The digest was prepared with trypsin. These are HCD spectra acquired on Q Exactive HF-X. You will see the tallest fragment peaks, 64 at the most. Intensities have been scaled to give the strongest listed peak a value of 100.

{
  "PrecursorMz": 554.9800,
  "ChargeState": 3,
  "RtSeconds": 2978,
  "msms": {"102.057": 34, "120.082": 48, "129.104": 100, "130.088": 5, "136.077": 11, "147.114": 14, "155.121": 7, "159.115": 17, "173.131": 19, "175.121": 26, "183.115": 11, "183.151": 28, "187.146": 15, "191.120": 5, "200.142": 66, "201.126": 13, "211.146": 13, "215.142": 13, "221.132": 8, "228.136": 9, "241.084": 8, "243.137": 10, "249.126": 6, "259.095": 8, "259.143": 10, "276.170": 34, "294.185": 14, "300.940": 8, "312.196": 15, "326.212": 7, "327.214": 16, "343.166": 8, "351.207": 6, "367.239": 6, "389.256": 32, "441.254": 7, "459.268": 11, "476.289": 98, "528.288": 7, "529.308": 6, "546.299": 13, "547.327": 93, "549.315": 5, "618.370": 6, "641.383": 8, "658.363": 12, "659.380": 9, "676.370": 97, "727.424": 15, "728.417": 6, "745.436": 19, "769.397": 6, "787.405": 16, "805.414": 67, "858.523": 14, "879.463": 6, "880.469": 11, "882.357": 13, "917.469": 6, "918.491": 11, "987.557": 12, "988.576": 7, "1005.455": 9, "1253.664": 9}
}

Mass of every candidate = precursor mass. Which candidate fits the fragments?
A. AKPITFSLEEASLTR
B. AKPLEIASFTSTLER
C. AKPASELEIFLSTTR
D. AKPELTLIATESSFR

A, that is, AKPITFSLEEASLTR. For the b and y ions, the match counts are 11 for A, 2 for B, 4 for C and 2 for D.

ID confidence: very high
Explained peaks: y4 at 476.29; y6 at 676.37; y5 at 547.33; y7 at 805.41; b2 at 200.14; Imm-F at 120.08; Imm-E at 102.06; y2 at 276.17; y3 at 389.26; int(PI-CO) at 183.15; y1 at 175.12; int(SL-CO) at 173.13; b7 at 745.44; y7-H2O at 787.41; int(PIT) at 312.20; b7-H2O at 727.42; int(IT-CO) at 187.15; b8 at 858.52; int(PIT-H2O) at 294.19; int(PI) at 211.15; int(IT) at 215.14; int(SL) at 201.13; int(PITFS) at 546.30; b9 at 987.56; y6-H2O at 658.36; int(PITF) at 459.27; b2-NH3 at 183.12; int(LE) at 243.14; y2-NH3 at 259.14; int(PITFSL) at 659.38; y11 at 1253.66; int(EE-H2O) at 241.08; int(EE) at 259.10; int(TF-CO) at 221.13; int(TF) at 249.13